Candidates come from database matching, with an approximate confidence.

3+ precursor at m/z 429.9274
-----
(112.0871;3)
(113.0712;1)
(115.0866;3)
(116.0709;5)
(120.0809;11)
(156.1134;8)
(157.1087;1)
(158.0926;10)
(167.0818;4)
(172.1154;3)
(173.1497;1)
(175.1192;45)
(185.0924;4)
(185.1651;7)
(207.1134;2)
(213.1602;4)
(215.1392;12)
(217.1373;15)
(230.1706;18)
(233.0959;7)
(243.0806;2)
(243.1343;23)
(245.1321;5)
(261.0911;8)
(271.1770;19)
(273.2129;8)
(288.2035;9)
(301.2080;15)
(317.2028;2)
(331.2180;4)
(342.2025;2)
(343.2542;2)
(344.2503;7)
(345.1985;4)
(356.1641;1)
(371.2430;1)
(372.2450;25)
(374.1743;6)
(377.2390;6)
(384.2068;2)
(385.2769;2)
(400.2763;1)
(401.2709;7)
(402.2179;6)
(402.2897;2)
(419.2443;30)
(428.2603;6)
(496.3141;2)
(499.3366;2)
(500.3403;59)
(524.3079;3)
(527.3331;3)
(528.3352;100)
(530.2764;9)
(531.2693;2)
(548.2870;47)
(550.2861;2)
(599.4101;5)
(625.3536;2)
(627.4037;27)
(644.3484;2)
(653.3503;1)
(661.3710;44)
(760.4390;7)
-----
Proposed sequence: (tmt)-AAGVVLEMIR (confidence 99%)
Calculated mass: 1286.7583 Da
Explained intensity: 87%
Bonds covered: 8 of 9
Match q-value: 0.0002
Measured neutral mass: 1286.760 Da
Order not fixed by the main ion series: G3-V4
Matched peaks:
-----
(112.0871;3) imm R-NH3
(113.0712;1) unknown
(115.0866;3) unknown
(116.0709;5) unknown
(120.0809;11) unknown
(156.1134;8) unknown
(157.1087;1) y1-H2O
(158.0926;10) y1-NH3
(167.0818;4) unknown
(172.1154;3) unknown
(173.1497;1) unknown
(175.1192;45) y1
(185.0924;4) unknown
(185.1651;7) internal VL-CO
(207.1134;2) unknown
(213.1602;4) internal VL
(215.1392;12) internal LE-CO
(217.1373;15) internal MI-CO
(230.1706;18) tag ion
(233.0959;7) internal EM-CO
(243.0806;2) internal EM-H2O
(243.1343;23) internal LE
(245.1321;5) internal MI
(261.0911;8) internal EM
(271.1770;19) y2-NH3
(273.2129;8) a1
(288.2035;9) y2
(301.2080;15) b1
(317.2028;2) unknown
(331.2180;4) unknown
(342.2025;2) internal VLE
(343.2542;2) unknown
(344.2503;7) a2
(345.1985;4) unknown
(356.1641;1) internal LEM-H2O
(371.2430;1) unknown
(372.2450;25) b2
(374.1743;6) internal LEM
(377.2390;6) unknown
(384.2068;2) unknown
(385.2769;2) unknown
(400.2763;1) unknown
(401.2709;7) a3
(402.2179;6) y3-NH3
(402.2897;2) unknown
(419.2443;30) y3
(428.2603;6) unknown
(496.3141;2) unknown
(499.3366;2) unknown
(500.3403;59) a4
(524.3079;3) unknown
(527.3331;3) unknown
(528.3352;100) b4
(530.2764;9) y4-H2O
(531.2693;2) unknown
(548.2870;47) y4
(550.2861;2) unknown
(599.4101;5) a5
(625.3536;2) unknown
(627.4037;27) b5
(644.3484;2) y5-NH3
(653.3503;1) unknown
(661.3710;44) y5
(760.4390;7) y6
-----

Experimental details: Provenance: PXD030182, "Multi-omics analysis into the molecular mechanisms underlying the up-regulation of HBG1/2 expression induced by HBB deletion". Taxonomy: Homo sapiens. The protease used was trypsin. The measurements used LTQ Orbitrap as the mass spectrometer and HCD for fragmentation.